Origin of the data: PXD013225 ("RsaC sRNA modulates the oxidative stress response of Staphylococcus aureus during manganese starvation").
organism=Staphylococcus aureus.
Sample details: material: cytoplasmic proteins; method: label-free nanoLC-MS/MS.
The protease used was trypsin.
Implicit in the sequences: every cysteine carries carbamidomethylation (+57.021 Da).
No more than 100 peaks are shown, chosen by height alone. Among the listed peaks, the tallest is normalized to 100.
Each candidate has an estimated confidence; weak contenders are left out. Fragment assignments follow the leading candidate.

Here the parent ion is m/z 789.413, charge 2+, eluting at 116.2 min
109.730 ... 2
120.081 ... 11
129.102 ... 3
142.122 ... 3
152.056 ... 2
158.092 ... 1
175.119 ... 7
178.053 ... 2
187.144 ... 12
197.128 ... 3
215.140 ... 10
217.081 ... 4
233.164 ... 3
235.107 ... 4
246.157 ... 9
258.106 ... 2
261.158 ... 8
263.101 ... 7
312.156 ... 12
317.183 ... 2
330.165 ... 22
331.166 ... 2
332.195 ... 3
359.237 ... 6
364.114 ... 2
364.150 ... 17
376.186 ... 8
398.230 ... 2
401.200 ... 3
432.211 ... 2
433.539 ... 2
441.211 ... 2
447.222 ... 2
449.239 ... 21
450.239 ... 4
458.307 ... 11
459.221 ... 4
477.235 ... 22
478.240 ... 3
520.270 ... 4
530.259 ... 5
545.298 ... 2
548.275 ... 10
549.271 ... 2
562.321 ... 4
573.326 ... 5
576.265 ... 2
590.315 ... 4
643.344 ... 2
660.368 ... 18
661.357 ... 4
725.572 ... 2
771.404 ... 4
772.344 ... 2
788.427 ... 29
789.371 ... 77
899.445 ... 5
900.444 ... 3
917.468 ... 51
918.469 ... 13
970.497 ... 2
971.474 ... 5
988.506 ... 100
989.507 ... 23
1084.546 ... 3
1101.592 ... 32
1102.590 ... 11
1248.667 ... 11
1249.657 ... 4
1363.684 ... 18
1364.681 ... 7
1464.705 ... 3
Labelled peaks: y1 +R 175.12 | y2 +A 246.16 | y3 +I 359.24 | y4 +V 458.31 | y6 +SD 660.37 | y8 +EQ 917.47 | y9 +A 988.51 | y10 +L 1101.59 | y11 +F 1248.67 | y12 +D 1363.68 | b2 +IT 215.14 | b3 +D 330.17 | b4 +F 477.24 | b5 +L 590.32 | b6 +A 661.36 | y1-NH3 158.09 | y7-NH3 771.40 | y9-H2O 970.50 | y9-NH3 971.47 | b2-H2O 197.13 | b3-H2O 312.16 | b4-H2O 459.22 | b6-H2O 643.34 | a2 187.14 | a4 449.24 | a5 562.32 | internal-TD 217.08 | internal-FL-CO 233.16 | internal-DF-CO 235.11 | internal-EQ 258.11 | internal-FL 261.16 | internal-DF 263.10 | internal-FLA 332.20 | internal-TDF 364.15 | internal-DFL 376.19 | internal-DFLA 447.22 | Imm-F 120.08 | b3 isotope 331.17 | a4 isotope 450.24 | b4 isotope 478.24 | y8 isotope 918.47 | y9 isotope 989.51 | y10 isotope 1102.59 | y12 isotope 1364.68
Proposed peptide: ITDFLAEQSDVIAR 99%
Modifications: none
Matched intensity: 75%
Backbone bonds with an ion: 10 of 13
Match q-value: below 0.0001